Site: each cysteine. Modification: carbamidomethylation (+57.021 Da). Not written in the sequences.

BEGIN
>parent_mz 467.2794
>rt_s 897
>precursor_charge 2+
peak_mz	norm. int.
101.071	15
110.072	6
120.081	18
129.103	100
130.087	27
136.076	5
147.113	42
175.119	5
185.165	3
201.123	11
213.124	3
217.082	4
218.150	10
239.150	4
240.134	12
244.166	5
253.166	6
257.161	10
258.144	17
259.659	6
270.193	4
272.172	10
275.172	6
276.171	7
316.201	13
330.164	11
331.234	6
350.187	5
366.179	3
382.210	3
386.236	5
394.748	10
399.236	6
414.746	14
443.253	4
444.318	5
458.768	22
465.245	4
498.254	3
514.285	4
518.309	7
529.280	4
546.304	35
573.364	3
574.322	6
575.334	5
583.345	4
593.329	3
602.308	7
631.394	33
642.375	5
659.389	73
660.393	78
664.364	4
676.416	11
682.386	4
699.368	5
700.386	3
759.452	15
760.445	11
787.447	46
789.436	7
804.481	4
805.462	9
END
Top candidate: LREFLQK [almost certain]
Share of listed intensity explained: 59%
Bond coverage: 5 of 6
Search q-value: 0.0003
Protein match: DNA-directed RNA polymerase subunit beta (rpoB, Q9KV30)
Observed mass: 932.544 Da
Residues whose order the peaks leave open: L1-R2
Labelled peaks: 147.113 y1 | 275.172 y2 | 664.364 y5 | 270.193 b2 | 399.236 b3 | 546.304 b4 | 659.389 b5 | 787.447 b6 | 129.103 y1-H2O | 130.087 y1-NH3 | 257.161 y2-H2O | 258.144 y2-NH3 | 253.166 b2-NH3 | 382.210 b3-NH3 | 529.280 b4-NH3 | 518.309 a4 | 631.394 a5 | 759.452 a6 | 458.768 prec-NH3²⁺ | 101.071 Imm-Q | 120.081 Imm-F
Likely co-fragmented peptide: DIHVHVPEGATPK (3+, m/z 467.25): 244.166 y2 | 366.179 b3 | 465.245 b4 | 602.308 b5 | 699.368 y7

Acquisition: Taxon: Vibrio cholerae O1 biovar El Tor str. N16961. enzyme=trypsin. The experiment used Orbitrap Fusion Lumos as its mass spectrometer.